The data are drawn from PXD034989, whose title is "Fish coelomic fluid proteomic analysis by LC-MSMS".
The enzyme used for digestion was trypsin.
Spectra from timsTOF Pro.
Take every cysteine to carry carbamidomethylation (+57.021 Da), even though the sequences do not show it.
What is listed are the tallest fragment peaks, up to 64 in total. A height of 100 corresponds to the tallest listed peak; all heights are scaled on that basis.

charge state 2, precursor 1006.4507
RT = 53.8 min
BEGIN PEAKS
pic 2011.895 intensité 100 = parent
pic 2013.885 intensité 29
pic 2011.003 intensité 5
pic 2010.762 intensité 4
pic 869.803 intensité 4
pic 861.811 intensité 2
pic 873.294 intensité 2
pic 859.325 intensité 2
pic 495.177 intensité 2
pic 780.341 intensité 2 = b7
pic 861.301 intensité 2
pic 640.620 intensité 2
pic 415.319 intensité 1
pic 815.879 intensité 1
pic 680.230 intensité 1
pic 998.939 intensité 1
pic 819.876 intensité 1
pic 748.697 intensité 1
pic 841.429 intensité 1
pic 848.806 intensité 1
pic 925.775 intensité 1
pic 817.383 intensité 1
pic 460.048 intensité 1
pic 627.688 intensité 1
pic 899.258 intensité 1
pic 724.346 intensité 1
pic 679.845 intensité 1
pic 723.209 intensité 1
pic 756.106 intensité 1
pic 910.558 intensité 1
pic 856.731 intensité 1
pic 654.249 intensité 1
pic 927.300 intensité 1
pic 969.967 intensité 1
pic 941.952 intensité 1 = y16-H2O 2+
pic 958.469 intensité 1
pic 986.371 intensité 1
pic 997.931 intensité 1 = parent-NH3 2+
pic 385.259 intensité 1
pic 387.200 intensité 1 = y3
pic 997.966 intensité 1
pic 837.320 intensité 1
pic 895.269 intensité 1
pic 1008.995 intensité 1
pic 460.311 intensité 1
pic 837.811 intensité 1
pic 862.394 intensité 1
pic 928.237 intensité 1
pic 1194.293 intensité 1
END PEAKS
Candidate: [-17.0265]-QPNSEQLDEVVCKDDPR (60%)
Measured neutral mass: 2010.887 Da